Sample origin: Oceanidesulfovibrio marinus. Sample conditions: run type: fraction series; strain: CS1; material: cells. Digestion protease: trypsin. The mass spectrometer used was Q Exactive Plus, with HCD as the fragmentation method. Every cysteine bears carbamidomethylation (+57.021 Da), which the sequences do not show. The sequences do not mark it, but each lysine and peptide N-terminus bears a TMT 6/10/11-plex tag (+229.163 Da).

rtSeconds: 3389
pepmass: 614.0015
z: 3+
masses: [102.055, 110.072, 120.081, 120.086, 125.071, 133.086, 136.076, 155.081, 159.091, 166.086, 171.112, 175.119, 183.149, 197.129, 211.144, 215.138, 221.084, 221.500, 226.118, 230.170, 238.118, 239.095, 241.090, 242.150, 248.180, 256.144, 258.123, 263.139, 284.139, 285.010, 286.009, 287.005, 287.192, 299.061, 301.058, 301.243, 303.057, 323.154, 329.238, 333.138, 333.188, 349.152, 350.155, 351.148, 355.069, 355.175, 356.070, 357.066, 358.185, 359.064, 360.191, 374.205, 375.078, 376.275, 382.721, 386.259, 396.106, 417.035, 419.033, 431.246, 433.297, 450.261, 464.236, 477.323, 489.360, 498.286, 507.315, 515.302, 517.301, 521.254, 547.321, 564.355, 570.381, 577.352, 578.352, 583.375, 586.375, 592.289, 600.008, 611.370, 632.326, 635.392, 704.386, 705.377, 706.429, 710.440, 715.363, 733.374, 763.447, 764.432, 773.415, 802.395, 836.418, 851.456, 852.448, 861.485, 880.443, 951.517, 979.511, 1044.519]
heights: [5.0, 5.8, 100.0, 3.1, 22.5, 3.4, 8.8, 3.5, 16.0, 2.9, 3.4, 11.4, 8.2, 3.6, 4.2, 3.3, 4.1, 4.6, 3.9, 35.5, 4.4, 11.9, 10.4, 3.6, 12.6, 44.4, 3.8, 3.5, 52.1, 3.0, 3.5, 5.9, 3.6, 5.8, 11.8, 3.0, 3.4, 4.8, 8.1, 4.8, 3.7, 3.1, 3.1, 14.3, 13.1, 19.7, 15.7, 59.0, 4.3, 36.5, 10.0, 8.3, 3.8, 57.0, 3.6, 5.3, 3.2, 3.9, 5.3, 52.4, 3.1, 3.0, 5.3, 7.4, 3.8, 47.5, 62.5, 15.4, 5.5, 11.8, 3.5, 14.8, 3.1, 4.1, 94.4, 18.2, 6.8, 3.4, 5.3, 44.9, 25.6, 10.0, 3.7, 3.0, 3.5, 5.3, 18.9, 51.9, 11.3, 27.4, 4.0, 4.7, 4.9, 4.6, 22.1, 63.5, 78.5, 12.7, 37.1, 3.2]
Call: VGMDTFVPWAMK
Estimated probability: 99%
PTMs: only the fixed ones; Formula: C80[13C]8H136N16[15N]2O20S2; Bonds covered: 11 of 11; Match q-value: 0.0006; From protein: Amino acid ABC transporter substrate-binding protein (DQK91_17565, A0A6P1ZCS0); Protein positions: 50-61; Taxon: Oceanidesulfovibrio marinus
Peaks accounted for: 120.081 immonium F | 159.091 immonium W | 197.129 int(VP) | 230.170 whole tag | 256.144 int(PW-CO) | 258.123 int(WA) | 284.139 int(PW) | 301.243 a1+ | 329.238 b1+ | 355.175 int(PWA) | 374.205 y4-NH3++ | 376.275 y1+ | 382.721 y4++ | 386.259 b2+ | 431.246 y5++ | 507.315 y2+ | 517.301 b3+ | 578.352 y3+ | 632.326 b4+ | 705.377 a5+ | 715.363 b5-H2O+ | 733.374 b5+ | 764.432 y4+ | 852.448 a6+ | 861.485 y5+ | 880.443 b6+ | 951.517 a7+ | 979.511 b7+